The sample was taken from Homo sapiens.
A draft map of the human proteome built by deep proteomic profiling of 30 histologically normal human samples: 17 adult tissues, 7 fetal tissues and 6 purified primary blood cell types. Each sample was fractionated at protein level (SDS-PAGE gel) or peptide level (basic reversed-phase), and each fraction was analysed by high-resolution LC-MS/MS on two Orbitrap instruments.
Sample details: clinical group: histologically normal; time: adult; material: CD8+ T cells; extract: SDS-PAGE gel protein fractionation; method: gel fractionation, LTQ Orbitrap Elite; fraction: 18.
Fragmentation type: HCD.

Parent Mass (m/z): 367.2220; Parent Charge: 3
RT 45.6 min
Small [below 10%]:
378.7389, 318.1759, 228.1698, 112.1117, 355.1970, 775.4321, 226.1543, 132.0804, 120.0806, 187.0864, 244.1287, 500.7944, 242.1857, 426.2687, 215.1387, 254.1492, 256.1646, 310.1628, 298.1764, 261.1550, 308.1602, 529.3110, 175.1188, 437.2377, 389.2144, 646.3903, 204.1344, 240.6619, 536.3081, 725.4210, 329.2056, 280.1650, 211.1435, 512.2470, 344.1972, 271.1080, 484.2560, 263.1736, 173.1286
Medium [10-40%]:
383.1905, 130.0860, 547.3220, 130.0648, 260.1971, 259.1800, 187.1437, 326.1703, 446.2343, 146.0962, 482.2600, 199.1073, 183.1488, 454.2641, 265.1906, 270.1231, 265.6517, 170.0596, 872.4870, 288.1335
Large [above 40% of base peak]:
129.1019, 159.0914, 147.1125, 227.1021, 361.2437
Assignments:
ion	m/z
y1-H2O	129.1019
y1-NH3	130.0860
y1	147.1125
W immonium	159.0914
b2-NH3	211.1435
b2	228.1698
y2-H2O	242.1857
y2	260.1971
y4-NH3²⁺	265.6517
int(PEV-H2O)	308.1602
int(PEV)	326.1703
int(KPE)	355.1970
y3	361.2437
a4	426.2687
b4-NH3	437.2377
b4	454.2641
y8²⁺	500.7944
int(PEVW)	512.2470
y4-H2O	529.3110
b5-NH3	536.3081
y4	547.3220
y5	646.3903
y6	775.4321
y7	872.4870
Candidates, best first: {"VKPEVWTLK": "99%"}
Calculated monoisotopic mass: 1098.6437 Da
Mass error: +0.4 ppm
Matched intensity: 52%
Bonds covered: 8 of 8
Organism: Homo sapiens
Observed mass: 1098.644 Da
Stretches of unproven order: none